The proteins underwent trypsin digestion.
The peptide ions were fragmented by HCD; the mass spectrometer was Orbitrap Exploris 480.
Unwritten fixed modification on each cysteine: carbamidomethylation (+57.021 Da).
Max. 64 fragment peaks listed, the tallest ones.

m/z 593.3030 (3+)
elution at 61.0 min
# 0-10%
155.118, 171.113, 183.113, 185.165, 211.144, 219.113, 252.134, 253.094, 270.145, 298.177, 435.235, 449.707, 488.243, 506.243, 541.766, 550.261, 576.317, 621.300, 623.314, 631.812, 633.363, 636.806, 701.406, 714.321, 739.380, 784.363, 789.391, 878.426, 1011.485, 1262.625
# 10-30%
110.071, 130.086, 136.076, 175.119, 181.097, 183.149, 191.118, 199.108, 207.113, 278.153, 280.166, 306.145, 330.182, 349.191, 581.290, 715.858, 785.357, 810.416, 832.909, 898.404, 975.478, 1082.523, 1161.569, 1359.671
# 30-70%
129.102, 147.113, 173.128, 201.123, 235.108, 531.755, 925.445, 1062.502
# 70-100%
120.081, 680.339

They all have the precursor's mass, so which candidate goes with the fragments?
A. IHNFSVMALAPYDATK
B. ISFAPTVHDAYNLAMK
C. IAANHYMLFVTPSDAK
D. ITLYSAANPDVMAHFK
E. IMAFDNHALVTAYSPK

Candidate B. b and y ions that find a matching peak: 2 for A, 19 for B, 2 for C, 2 for D and 2 for E.

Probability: 99%
Explained peaks: imm(F) at 120.081, y12++ at 680.339, y9+ at 1062.502, a2+ at 173.128, b2+ at 201.123, y1+ at 147.113, y9++ at 531.755, internal SF at 235.108, y8+ at 925.445, y1-H2O+ at 129.102, y2+ at 278.153, internal SF-CO at 207.113, imm(Y) at 136.076, imm(H) at 110.071, y13++ at 715.858, y12+ at 1359.671, y3+ at 349.191, internal PT-H2O at 181.097, y1-NH3+ at 130.086, y7+ at 810.416, internal PT at 199.108, internal FA-CO at 191.118, b3-H2O+ at 330.182, y10++ at 581.290, y15++ at 832.909, internal SFA at 306.145, y10+ at 1161.569, internal PTV-H2O at 280.166, internal PT-CO at 171.113, y11+ at 1262.625, internal FA at 219.113, internal PTVHDA at 621.300, y6+ at 739.380, internal PTVHD at 550.261, y11++ at 631.812, internal PTVH at 435.235, internal PTV at 298.177, internal APT at 270.145, internal HD at 253.094, y5+ at 576.317, internal APT-H2O at 252.134, b2-H2O+ at 183.113, y14++ at 789.391